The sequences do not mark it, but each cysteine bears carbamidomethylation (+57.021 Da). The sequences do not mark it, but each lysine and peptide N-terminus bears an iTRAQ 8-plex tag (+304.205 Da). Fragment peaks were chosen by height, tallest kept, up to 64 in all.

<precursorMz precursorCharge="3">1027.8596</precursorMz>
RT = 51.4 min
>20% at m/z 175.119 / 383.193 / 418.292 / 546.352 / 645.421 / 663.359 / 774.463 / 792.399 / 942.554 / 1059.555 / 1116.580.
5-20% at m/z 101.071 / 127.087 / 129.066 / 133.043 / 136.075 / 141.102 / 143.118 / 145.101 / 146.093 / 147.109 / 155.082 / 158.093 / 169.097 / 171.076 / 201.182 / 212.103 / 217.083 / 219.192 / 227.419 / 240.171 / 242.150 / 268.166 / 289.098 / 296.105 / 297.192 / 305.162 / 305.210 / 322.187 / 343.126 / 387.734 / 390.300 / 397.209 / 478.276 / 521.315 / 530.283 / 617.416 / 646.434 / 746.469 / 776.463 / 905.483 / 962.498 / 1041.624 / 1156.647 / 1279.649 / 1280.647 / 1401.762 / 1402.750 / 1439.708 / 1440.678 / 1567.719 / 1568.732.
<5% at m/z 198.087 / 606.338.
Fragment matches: 175.119 is y1 +R | 322.187 is y2 +F | 478.276 is y4 +GV | 606.338 is y5 +Q | 663.359 is y6 +G | 792.399 is y7 +E | 905.483 is y8 +I | 962.498 is y9 +G | 1059.555 is y10 +P | 530.283 is y10(2+) | 1116.580 is y11 +G | 1279.649 is y12 +Y | 1567.719 is y14 +QC | 418.292 is b1 +L | 546.352 is b2 +Q | 645.421 is b3 +V | 774.463 is b4 +E | 942.554 is b6 +PA | 1041.624 is b7 +V | 1156.647 is b8 +D | 1401.762 is b11 +TSG | 158.093 is y1-NH3 | 305.162 is y2-NH3 | 390.300 is a1 | 746.469 is a4 | 127.087 is internal GP-CO | 141.102 is internal PA-CO | 155.082 is internal GP | 169.097 is internal PA | 212.103 is internal GPG | 217.083 is internal DT | 242.150 is internal IQ | 268.166 is internal PAV | 289.098 is internal QC | 383.193 is internal PAVD | 397.209 is internal VEPA | 101.071 is immonium Q | 133.043 is immonium C(cam) | 136.075 is immonium Y | 305.210 is intact tag | 1280.647 is y12+i | 1568.732 is y14+i
Top hit: LQVEPAVDTSGIQCYGPGIEGQGVFR
How sure: high
Modifications: only the fixed ones
Molecular formula: C128[13C]7H213N36[15N]O43S
Error: +0.8 ppm
Intensity explained: 80%
Neutral mass: 3080.557 Da

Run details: Taxon: Capra hircus. Recorded for this sample: strain: Anhui white goat; material: ovary; itraq mix: prepubertal and pubertal ovaries. Protease for the digest: trypsin. Note that the instrument was Q Exactive HF.